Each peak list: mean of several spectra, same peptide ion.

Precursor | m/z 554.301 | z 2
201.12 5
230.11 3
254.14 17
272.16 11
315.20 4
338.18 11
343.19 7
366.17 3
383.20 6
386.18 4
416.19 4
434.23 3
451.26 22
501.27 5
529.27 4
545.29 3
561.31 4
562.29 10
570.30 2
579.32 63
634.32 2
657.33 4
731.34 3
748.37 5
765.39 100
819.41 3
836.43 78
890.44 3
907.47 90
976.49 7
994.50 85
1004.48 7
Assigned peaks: 201.12 b2; 230.11 int. SAA; 254.14 b3-18; 272.16 b3; 315.20 a4; 338.18 y2; 343.19 b4; 383.20 y5(2+); 386.18 int. AWQ; 416.19 int. SAAW; 434.23 y3-17; 451.26 y3; 501.27 a5; 529.27 b5; 545.29 prec-18(2+); 561.31 y4-18; 562.29 y4-17; 579.32 y4; 657.33 b6; 748.37 y5-17; 765.39 y5; 819.41 y6-17; 836.43 y6; 890.44 y7-17; 907.47 y7; 976.49 y8-18; 994.50 y8
Peptide: LSAAWQLYR (99%)
Mods: none; Elemental formula: C52H78N14O13; Theoretical neutral mass: 1106.5873 Da; Explained intensity: 97%; Bond coverage: 7 of 8; From protein: Phosphoenolpyruvate carboxylase 1 (PEP1, P04711)

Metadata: The sample was taken from Zea mays. Fragmentation was carried out by CID.